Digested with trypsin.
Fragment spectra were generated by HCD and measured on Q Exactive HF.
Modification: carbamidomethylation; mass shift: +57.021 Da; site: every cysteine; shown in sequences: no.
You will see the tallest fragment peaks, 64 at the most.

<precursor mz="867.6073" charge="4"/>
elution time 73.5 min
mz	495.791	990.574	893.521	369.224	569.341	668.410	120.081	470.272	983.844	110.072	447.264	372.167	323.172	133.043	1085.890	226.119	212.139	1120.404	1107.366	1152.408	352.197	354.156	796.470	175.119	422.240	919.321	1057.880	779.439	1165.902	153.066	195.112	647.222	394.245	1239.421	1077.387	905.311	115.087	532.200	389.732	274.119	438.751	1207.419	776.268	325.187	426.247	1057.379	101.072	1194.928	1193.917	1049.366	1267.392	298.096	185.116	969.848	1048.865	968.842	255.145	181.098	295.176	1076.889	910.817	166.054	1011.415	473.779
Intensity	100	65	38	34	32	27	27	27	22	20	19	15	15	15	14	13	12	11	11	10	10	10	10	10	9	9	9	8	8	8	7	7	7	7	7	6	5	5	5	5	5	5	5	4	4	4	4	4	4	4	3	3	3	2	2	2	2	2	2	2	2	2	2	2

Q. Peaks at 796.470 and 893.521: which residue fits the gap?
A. Taking the difference yields 97.051, in agreement with proline (P), residue mass 97.053.

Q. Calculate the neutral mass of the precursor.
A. It comes to 3466.400 Da, via (m/z − 1.00728) × 4.

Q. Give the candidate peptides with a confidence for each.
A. SFHCDEESDCPDRSDEFGCM(ox)PPQVVTPPR
Est. probability: 0.99

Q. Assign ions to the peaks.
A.
y1	175.119
y3	369.224
y3++	185.116
y4	470.272
y5	569.341
y6	668.410
y7	796.470
y8	893.521
y8++	447.264
y9	990.574
y9++	495.791
b3	372.167
b4	532.200
b5	647.222
b6	776.268
b7	905.311
b9	1107.366
b10	1267.392
b15++	919.321
b16++	983.844
b17++	1057.379
b18++	1085.890
b19++	1165.902
b20++	1239.421
y2-NH3	255.145
y3-NH3	352.197
y7-NH3	779.439
y7-H2O++	389.732
y8-NH3++	438.751
b3-H2O	354.156
b15-NH3++	910.817
b17-NH3++	1048.865
b18-H2O++	1076.889
internal PP	195.112
internal PQ	226.119
internal HC	298.096
internal PPQ	323.172
internal PQV	325.187
internal PPQV	422.240
Imm-Q	101.072
Imm-H	110.072
Imm-F	120.081
Imm-C(cam)	133.043
b17-NH3++ iso1	1049.366
b17++ iso1	1057.880

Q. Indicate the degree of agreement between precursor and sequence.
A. Error +1.2 ppm vs. calculated m/z 867.6062.